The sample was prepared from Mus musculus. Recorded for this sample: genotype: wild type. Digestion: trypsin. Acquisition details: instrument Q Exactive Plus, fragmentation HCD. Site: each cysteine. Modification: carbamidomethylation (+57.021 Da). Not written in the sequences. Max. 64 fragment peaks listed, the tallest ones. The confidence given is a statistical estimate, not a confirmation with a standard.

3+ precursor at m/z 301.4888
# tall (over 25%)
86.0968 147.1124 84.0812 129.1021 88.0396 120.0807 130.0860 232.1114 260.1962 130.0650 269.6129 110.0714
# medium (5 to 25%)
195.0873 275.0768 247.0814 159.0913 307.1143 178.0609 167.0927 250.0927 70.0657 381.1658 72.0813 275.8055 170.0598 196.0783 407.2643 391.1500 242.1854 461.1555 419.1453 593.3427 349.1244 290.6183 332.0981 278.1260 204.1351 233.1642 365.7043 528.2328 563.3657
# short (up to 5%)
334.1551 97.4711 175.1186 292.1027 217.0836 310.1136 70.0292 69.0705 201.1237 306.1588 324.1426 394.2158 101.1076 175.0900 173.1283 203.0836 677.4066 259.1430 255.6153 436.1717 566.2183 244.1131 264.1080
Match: DGHWFLK
Confidence: 0.99
Elemental formula: C44H59N11O10
Mass error: -0.1 ppm
Cleavages seen: 6 of 6
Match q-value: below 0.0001
Protein's organism: Mus musculus
Order not fixed by the main ion series: none
Peak annotations:
immonium K-NH3: 84.0812
immonium L/I: 86.0968
a1: 88.0396
immonium K: 101.1076
immonium H: 110.0714
immonium F: 120.0807
y1-H2O: 129.1021
y1-NH3: 130.0860
y1: 147.1124
immonium W: 159.0913
GH-CO internal: 167.0927
GH internal: 195.0873
y3++: 204.1351
y2-H2O: 242.1854
y2: 260.1962
b3-H2O: 292.1027
WF-CO internal: 306.1588
b3: 310.1136
HW internal: 324.1426
WF internal: 334.1551
y5++: 365.7043
GHW internal: 381.1658
y6++: 394.2158
y3: 407.2643
GHWF internal: 528.2328
y4: 593.3427